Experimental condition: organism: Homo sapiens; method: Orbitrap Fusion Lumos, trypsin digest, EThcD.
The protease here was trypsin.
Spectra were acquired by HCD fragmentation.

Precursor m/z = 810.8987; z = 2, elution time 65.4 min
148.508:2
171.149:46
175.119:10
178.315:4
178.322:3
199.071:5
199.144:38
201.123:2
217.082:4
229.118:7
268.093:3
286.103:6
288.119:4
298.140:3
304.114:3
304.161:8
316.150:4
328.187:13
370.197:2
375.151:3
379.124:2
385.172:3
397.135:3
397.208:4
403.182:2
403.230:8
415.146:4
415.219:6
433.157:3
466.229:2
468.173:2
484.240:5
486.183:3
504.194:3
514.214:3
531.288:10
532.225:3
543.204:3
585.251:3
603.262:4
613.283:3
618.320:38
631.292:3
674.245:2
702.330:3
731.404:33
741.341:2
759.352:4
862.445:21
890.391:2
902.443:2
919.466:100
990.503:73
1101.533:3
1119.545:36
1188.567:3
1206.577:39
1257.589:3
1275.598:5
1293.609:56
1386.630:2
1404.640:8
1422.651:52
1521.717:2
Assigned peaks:
* 175.119 = y1 +R
* 304.161 = y2 +E
* 403.230 = y3 +V
* 531.288 = y4 +Q
* 618.320 = y5 +S
* 731.404 = y6 +L
* 862.445 = y7 +M
* 919.466 = y8 +G
* 990.503 = y9 +A
* 1119.545 = y10 +E
* 1206.577 = y11 +S
* 1293.609 = y12 +S
* 1422.651 = y13 +E
* 1521.717 = y14 +V
* 199.144 = b2 +VV
* 328.187 = b3 +E
* 415.219 = b4 +S
* 631.292 = b6 +SE
* 702.330 = b7 +A
* 759.352 = b8 +G
* 890.391 = b9 +M
* 902.443 = y8-NH3
* 1101.533 = y10-H2O
* 1188.567 = y11-H2O
* 1275.598 = y12-H2O
* 1404.640 = y13-H2O
* 397.208 = b4-H2O
* 484.240 = b5-H2O
* 613.283 = b6-H2O
* 741.341 = b8-H2O
* 171.149 = a2
* 199.071 = int(ES-H2O)
* 201.123 = int(LS)
* 217.082 = int(ES)
* 229.118 = int(VE)
* 286.103 = int(ESS-H2O)
* 288.119 = int(SEA)
* 298.140 = int(VES-H2O)
* 304.114 = int(ESS)
* 316.150 = int(VES)
* 375.151 = int(SSEA)
* 403.182 = int(VESS)
* 433.157 = int(ESSE)
Candidates:
* VVESSEAGMLSQVER, 0.99
Modified residues: none
Calculated mass: 1619.7825 Da
Precursor mass error: +0.2 ppm
Share of listed intensity explained: 92%
Measured neutral mass: 1619.783 Da
Residues the ladder does not order: none